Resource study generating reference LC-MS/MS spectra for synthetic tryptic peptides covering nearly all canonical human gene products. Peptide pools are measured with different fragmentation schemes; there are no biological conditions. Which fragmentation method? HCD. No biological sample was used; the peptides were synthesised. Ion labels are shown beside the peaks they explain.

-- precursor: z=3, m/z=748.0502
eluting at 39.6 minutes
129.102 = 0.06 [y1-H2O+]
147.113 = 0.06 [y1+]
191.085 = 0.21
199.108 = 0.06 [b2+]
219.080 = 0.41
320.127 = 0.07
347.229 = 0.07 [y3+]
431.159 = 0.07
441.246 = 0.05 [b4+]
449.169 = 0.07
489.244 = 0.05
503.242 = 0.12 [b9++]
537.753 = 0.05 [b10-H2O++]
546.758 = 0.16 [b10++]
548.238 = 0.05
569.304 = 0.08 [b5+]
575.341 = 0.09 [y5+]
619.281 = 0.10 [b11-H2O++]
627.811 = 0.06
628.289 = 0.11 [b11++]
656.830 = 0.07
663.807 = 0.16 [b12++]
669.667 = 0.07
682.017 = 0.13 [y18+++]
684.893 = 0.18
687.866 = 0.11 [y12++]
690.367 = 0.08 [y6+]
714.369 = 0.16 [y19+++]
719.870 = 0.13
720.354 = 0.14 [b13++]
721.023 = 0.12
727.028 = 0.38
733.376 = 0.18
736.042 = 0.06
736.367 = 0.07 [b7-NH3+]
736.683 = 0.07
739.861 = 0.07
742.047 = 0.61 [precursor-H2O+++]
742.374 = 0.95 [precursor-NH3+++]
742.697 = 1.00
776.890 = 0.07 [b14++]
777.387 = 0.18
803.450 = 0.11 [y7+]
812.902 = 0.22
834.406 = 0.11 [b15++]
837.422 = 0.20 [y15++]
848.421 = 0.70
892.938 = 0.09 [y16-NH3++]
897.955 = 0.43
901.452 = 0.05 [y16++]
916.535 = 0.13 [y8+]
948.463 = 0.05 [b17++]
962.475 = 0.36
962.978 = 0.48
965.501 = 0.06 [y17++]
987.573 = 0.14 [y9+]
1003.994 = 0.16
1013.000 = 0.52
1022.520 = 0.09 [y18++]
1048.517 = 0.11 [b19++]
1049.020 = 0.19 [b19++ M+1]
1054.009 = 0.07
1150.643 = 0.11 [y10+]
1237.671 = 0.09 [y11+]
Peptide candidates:
* TPNKQPSDHSYALLDLDSLK: near certain, 99%
Modified residues: none
Formula: C98H156N26O34
Theoretical neutral mass: 2241.1277 Da
Matched intensity: 44%
Observed mass: 2241.129 Da
Order not shown by the fragments: P6-D8, L16-D17, S18-L19